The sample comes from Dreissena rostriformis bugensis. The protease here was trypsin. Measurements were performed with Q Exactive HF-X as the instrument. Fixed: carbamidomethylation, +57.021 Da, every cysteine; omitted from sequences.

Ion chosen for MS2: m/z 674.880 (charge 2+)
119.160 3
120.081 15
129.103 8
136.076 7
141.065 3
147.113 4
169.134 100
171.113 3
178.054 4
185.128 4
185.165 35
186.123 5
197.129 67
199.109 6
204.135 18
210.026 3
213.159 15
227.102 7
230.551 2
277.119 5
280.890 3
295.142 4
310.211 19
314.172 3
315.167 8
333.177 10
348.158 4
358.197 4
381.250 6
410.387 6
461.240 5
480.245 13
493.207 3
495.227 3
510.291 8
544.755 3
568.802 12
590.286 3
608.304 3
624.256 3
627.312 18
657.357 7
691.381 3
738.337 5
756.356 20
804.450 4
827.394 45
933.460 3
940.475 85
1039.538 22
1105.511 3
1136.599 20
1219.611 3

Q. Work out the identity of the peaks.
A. y1 +K at 147.113; y2 +G at 204.135; y3 +E at 333.177; y4 +F at 480.245; y5 +F at 627.312; y6 +E at 756.356; y7 +A at 827.394; y8 +L at 940.475; y9 +V at 1039.538; y10 +P at 1136.599; y10++ at 568.802; b2 +LV at 213.159; b3 +P at 310.211; y1-H2O at 129.103; y2-H2O at 186.123; y3-H2O at 315.167; y6-H2O at 738.337; a2 at 185.165; internal VP-CO at 169.134; internal LA at 185.128; internal VP at 197.129; internal EF at 277.119; internal FF at 295.142; internal LAE at 314.172; internal AEF at 348.158; internal PVLA at 381.250; internal LAEF at 461.240; internal AEFF at 495.227; internal PVLAE at 510.291; internal PVLAEF at 657.357; imm(F) at 120.081

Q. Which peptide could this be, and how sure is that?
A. LVPVLAEFFEGK
Certainty: 99%

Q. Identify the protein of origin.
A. Uncharacterized protein (DPMN_185264, A0A9D4DKM4, Dreissena polymorpha), residues 125 to 136.

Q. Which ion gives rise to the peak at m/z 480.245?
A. What appears at m/z 480.245 is y4, namely the last 4 residues (FEGK), charge 1+.

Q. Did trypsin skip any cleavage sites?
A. No, none.

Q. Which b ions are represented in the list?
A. b2 and b3.